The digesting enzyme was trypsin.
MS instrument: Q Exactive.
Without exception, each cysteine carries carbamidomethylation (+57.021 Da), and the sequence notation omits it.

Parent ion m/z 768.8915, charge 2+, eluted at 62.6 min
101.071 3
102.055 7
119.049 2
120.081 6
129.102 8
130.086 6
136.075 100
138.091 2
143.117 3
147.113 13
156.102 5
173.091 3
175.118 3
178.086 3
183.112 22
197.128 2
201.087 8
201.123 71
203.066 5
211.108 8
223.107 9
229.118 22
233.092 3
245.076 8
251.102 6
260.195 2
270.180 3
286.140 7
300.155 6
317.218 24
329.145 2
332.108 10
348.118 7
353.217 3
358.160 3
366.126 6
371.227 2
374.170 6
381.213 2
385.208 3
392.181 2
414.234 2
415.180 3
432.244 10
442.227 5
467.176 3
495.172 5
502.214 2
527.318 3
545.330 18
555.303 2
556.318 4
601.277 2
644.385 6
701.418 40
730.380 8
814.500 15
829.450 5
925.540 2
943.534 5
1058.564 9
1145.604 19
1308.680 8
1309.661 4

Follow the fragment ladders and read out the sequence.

For precursor m/z 768.8915 and charge 2+: neutral mass 1535.768 Da.

y series | from C-terminus | start H2O + H+ (19.018):
y1 147.113: +128.095 = K
y2 260.195: +113.082 = L/I
y3 317.218: +57.023 = G
y4 432.244: +115.026 = D
y5 545.330: +113.086 = L/I
y ion 701.418: +156.088 = tentatively R, or G + V, order unknown
y ion 814.500: +113.082 = L/I
y ion 943.534: +129.034 = E
y ion 1058.564: +115.030 = D
y ion 1145.604: +87.040 = S
y ion 1308.680: +163.076 = Y
From the last y ion to the intact peptide (MH+): 228.10 = tentatively D + L/I, or E + V, or M + P, or N + N, order unknown

b series, N-terminal end first, starting from the mass of a proton (1.007):
b2 229.118: +228.111 = tentatively D + L/I, or E + V, or M + P, order unknown
b3 392.181: +163.063 = Y

Result: <gap 228.111>YSDEL<gap 156.088>LDGLK, incomplete where a mass is shown. Each L may be isoleucine.

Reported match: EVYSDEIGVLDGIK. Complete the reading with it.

EV accounts for the 228.111 gap (calc. 228.111).
GV accounts for the 156.088 gap (calc. 156.090).
Peptide mass: 1535.772 Da (calculated).

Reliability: very high, 99%
Marked peaks: 102.06 [a1]; 129.10 [y1-H2O]; 130.09 [y1-NH3]; 136.08 [Y immonium]; 147.11 [y1]; 201.12 [a2]; 203.07 [int(SD)]; 211.11 [b2-H2O]; 223.11 [int(YS-CO)]; 229.12 [b2]; 233.09 [int(YS-H2O)]; 245.08 [int(DE)]; 251.10 [int(YS)]; 260.20 [y2]; 270.18 [int(IGV)]; 286.14 [int(LDG)]; 317.22 [y3]; 332.11 [int(SDE)]; 348.12 [int(YSD-H2O)]; 358.16 [int(DEI)]; 366.13 [int(YSD)]; 374.17 [b3-H2O]; 385.21 [int(GVLD)]; 392.18 [b3]; 414.23 [y4-H2O]; 415.18 [int(DEIG)]; 432.24 [y4]; 495.17 [int(YSDE)]; 527.32 [y5-H2O]; 545.33 [y5]; 701.42 [y7]; 814.50 [y8]; 925.54 [y9-H2O]; 943.53 [y9]; 1058.56 [y10]; 1145.60 [y11]; 1308.68 [y12]
Looks chimeric with: AEVLLNSQDIQMEVSSPGLNR, 3+, precursor 767.39. Ions: 175.12 [y1]; 201.09 [b2]; 300.16 [b3]; 556.32 [y5]; 730.38 [y7]; 829.45 [y8]